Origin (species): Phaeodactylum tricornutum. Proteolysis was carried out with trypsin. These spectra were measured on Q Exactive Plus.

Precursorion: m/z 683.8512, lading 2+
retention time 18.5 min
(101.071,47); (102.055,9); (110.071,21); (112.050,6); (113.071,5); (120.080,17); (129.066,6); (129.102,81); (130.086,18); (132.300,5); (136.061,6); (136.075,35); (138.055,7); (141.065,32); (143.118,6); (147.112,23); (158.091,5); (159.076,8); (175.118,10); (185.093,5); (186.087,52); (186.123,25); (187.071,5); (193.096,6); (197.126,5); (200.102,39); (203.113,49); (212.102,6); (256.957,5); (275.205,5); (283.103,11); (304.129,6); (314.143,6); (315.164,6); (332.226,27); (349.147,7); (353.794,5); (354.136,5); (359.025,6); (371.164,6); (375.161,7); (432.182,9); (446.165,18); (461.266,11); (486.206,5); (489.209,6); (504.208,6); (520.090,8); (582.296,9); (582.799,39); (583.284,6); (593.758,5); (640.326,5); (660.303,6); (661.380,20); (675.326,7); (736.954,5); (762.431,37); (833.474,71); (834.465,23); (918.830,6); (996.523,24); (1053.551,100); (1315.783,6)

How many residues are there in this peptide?
Residue count: 14.

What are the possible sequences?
{"GGAQGYATSLEGKK": 0.99}

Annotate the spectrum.
imm Q: 101.071
imm E: 102.055
GA internal: 129.066
y1-H2O: 129.102
y1-NH3: 130.086
imm Y: 136.075
y1: 147.112
a3: 158.091
EG-CO internal: 159.076
b3: 186.087
GK internal: 186.123
EG internal: 187.071
AQ internal: 200.102
y2: 275.205
b4: 314.143
EGK internal: 315.164
y3: 332.226
QGY internal: 349.147
b5-NH3: 354.136
b5: 371.164
y4: 461.266
y11-H2O^2+: 582.296
y11-NH3^2+: 582.799
y6: 661.380
prec-NH3^2+: 675.326
y7: 762.431
y8: 833.474
y9: 996.523
y10: 1053.551

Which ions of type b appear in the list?
b3, b4 and b5.

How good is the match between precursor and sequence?
Theoretical m/z = 683.8517, thus error = -0.7 ppm.